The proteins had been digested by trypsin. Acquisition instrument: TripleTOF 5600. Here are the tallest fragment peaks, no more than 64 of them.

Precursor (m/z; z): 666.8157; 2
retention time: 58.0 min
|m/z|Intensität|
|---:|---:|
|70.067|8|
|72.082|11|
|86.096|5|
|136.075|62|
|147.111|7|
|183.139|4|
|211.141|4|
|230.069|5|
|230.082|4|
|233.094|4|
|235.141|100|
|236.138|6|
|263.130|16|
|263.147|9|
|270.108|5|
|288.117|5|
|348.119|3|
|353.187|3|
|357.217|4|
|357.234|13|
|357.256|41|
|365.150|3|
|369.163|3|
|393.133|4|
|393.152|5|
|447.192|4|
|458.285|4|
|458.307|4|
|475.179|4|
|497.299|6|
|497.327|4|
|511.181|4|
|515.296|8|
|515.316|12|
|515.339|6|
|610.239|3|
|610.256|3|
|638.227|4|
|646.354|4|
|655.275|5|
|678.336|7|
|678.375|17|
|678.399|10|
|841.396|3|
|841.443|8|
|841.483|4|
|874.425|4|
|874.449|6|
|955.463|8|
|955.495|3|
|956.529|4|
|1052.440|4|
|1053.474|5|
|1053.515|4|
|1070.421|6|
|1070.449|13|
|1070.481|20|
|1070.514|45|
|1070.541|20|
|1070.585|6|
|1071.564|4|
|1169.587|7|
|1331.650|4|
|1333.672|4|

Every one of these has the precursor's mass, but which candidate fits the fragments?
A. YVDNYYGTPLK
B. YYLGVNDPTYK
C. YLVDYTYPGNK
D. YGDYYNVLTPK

Best fit: A

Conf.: almost certain, 99%
Fragment annotation: 235.141: a2 | 136.075: immonium Y | 1070.514: y9 | 357.256: y3 | 678.375: y6 | 515.316: y5 | 72.082: immonium V | 263.147: b2 | 841.443: y7 | 70.067: immonium P | 147.111: y1 | 1169.587: y10 | 497.299: y5-H2O | 86.096: immonium L/I | 1053.474: y9-NH3 | 655.275: b5 | 638.227: b5-NH3 | 458.307: y4 | 475.179: b4-NH3 | 211.141: int. PL | 230.082: int. DN | 955.495: y8